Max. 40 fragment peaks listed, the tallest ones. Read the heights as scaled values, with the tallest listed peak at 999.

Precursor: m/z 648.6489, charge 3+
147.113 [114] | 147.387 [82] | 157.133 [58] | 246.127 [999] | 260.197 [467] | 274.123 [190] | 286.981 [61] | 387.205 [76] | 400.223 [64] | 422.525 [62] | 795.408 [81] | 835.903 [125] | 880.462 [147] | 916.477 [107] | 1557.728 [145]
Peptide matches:
* C[Carbamidomethyl]IIC[Carbamidomethyl]HADGRTEEIELK	90%
Mods: carbamidomethylation on C1 and carbamidomethylation on C4; Elemental formula: C80H134N24O28S2; Calculated monoisotopic mass: 1942.9241 Da; Backbone bonds with an ion: 4 of 15; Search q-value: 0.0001; Protein: Aconitate hydratase (aco, A0A060HP07); Location: 723-738; Protein's organism: Nitrososphaera viennensis; Observed mass: 1942.925 Da; Order taken from the database: C1-I2, C4-E14
Interpreted peaks:
246.127 → a2
260.197 → y2
274.123 → b2
1557.728 → y13
835.903 → y14^2
147.113 → y1
387.205 → b3

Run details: Organism(s): Nitrososphaera viennensis EN76. Sample conditions: strain: EN76; material: cells; treatment: copper limitation (TETA chelator); time: 13 days; extract: TRIzol protein extract. Enzyme used for proteolysis: trypsin. Instrument: Q Exactive Plus. These are deconvoluted peaks, so an ion of higher charge, the precursor included, can appear at its 1+ m/z.